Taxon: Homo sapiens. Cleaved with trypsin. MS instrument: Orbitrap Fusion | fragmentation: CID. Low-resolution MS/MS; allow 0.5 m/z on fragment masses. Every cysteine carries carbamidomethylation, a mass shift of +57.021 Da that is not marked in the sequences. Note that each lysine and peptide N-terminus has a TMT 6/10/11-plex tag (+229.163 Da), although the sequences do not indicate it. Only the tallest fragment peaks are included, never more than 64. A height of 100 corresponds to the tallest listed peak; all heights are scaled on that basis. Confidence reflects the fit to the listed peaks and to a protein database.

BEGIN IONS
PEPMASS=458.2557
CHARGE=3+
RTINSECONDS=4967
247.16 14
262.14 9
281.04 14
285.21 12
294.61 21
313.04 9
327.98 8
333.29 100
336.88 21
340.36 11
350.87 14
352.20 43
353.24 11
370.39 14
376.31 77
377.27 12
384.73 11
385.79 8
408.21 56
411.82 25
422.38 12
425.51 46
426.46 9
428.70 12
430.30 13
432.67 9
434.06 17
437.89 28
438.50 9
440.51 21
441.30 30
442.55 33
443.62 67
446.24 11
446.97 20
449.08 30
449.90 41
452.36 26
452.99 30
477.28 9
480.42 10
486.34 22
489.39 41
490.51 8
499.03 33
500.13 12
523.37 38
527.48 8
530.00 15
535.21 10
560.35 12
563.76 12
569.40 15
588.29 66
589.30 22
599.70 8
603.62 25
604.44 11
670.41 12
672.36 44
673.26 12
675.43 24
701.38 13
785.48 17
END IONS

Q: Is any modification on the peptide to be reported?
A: No modification to report.

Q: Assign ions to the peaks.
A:
- 441.30: y3
- 588.29: y4
- 294.61: y4(2+)
- 701.38: y5
- 430.30: b2
- 672.36: b4
- 336.88: b4(2+)
- 785.48: b5
- 535.21: b7(2+)
- 589.30: y4 13C
- 673.26: b4 13C

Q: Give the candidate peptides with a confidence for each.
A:
- ISNQIFHER: secure

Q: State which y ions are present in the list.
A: y3, y4 and y5.

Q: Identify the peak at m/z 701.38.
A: That peak, m/z 701.38, is y5: the last 5 residues (IFHER), charge 1+.